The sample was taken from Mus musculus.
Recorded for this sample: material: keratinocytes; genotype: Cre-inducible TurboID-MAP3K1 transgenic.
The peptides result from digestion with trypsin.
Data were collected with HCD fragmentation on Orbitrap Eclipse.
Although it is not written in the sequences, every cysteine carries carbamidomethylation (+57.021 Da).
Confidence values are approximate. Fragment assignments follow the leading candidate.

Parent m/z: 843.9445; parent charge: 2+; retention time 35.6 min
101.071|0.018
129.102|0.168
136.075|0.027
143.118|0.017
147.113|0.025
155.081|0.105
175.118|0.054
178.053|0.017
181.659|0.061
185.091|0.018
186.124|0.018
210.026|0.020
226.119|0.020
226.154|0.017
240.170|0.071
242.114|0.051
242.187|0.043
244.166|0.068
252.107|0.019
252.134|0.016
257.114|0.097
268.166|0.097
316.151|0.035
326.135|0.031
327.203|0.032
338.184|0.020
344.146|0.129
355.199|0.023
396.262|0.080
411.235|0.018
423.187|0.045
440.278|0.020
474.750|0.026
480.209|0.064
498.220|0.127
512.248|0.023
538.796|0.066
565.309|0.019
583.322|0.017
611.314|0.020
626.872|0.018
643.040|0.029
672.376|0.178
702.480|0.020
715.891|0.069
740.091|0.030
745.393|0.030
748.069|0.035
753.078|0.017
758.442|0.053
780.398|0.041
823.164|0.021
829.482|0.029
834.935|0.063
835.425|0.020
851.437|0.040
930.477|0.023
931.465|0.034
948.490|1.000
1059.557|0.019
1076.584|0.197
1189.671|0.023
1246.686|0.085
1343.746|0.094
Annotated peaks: {"101.07": "imm. Q", "136.08": "imm. Y", "155.08": "internal PG", "175.12": "y1", "185.09": "internal SP", "226.15": "internal KP", "242.11": "internal SPG", "242.19": "internal LK", "257.11": "b2", "268.17": "internal PGL", "316.15": "a3", "326.14": "b3-18", "338.18": "y2", "344.15": "b3", "355.20": "internal SPGL", "396.26": "internal PGLK", "423.19": "b4-18", "474.75": "y8^2", "480.21": "b5-18", "498.22": "b5", "512.25": "internal PASQQ", "538.80": "y9^2", "565.31": "y4", "611.31": "internal PASQQV", "672.38": "y12^2", "715.89": "y13^2", "780.40": "y6", "834.94": "precursor-18^2", "835.43": "precursor-17^2", "851.44": "y7", "930.48": "y8-18", "931.47": "y8-17", "948.49": "y8", "1059.56": "y9-17", "1076.58": "y9", "1189.67": "y10", "1246.69": "y11", "1343.75": "y12"}
Top hit: [+27.9949]-IDSPGLKPASQQVYR
P(correct): 90%
PTMs: formylation on the N-terminus; Monoisotopic mass: 1685.8737 Da; Mass error: +0.5 ppm; Bonds covered: 11 of 14; Source protein: Zona occludens protein 1 (Tjp1, B9EHJ3); Position in protein: 910-924; Species: Mus musculus